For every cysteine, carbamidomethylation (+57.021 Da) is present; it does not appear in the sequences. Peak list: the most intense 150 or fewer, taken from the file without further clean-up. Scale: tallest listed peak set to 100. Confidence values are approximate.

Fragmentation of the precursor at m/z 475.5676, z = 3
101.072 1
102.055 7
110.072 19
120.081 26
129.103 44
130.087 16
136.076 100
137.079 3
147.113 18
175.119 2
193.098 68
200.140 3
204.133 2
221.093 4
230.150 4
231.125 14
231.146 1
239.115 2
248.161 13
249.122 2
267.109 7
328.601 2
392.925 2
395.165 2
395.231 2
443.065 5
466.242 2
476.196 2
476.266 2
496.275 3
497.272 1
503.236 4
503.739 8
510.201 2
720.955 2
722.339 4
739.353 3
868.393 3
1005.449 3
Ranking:
- GYAKHEQDTFTK, 99%
Formula: C63H93N17O21 | Theoretical neutral mass: 1423.6732 Da | Precursor mass error: +5.5 ppm | Matched intensity: 89% | Bond coverage: 8 of 11 | Protein match: LemA family protein (lemA, A0A0B7H0X4) | Position in protein: 67-78 | Precursor neutral mass: 1423.681 Da | Order not fixed by the main ion series: G1-Y2, A3-K4, Q7-D8
Peaks accounted for:
ion	m/z
immonium Y	136.076
a2	193.098
y1-H2O	129.103
immonium F	120.081
immonium H	110.072
y1	147.113
y1-NH3	130.087
y2	248.161
immonium E	102.055
internal HE	267.109
y8^2+	503.236
b2	221.093
y6-NH3	722.339
y2-H2O	230.150
immonium Y isotope	137.079
y8	1005.449
y6	739.353
y7	868.393
y4	496.275
internal AK	200.140
internal TF	249.122
internal AKHE	466.242
y3	395.231
internal HE-CO	239.115
internal HEQ	395.165
immonium Q	101.072

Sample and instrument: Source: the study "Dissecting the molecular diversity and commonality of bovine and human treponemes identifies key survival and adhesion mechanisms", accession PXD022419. Conditions of this sample: material: cell pellet. The digest was prepared with trypsin. Instrument for these spectra: Q Exactive.